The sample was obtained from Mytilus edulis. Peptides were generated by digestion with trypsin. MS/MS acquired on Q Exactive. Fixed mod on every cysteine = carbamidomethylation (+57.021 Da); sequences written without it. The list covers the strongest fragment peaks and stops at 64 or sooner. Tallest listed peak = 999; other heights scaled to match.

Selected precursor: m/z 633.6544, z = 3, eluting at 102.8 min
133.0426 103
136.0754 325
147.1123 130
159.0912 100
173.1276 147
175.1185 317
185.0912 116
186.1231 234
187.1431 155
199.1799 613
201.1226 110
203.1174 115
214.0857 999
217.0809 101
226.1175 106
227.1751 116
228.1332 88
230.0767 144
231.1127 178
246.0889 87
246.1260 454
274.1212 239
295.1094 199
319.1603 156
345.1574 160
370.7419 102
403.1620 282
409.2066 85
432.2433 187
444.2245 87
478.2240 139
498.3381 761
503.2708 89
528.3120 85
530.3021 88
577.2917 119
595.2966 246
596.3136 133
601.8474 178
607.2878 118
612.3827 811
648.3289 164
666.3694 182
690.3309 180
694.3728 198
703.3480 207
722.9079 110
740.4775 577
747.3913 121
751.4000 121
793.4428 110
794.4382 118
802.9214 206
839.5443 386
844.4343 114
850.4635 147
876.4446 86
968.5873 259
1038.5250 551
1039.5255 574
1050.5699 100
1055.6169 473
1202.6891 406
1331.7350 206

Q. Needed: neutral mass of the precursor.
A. A neutral mass of 1897.941 Da follows from (m/z − 1.00728) × 3.

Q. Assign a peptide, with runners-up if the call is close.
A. FM[Oxidation]CLEFSEVKNPLLR (confidence 99%)

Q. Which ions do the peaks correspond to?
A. 133.0426 = imm C(cam); 175.1185 = y1; 231.1127 = b2-CH4SO; 295.1094 = b2; 370.7419 = y6(2+); 403.1620 = int(CLE); 498.3381 = y4; 528.3120 = y9(2+); 601.8474 = y10(2+); 612.3827 = y5; 666.3694 = y11(2+); 722.9079 = y12(2+); 740.4775 = y6; 802.9214 = y13(2+); 839.5443 = y7; 876.4446 = y14(2+); 968.5873 = y8; 1055.6169 = y9; 1202.6891 = y10; 1331.7350 = y11
Looks chimeric with: LIGGMVVYIGDK [z=2] - 147.1123 = y1; 227.1751 = b2; 319.1603 = y3; 432.2433 = y4; 694.3728 = y6; 793.4428 = y7; 1038.5250 = y10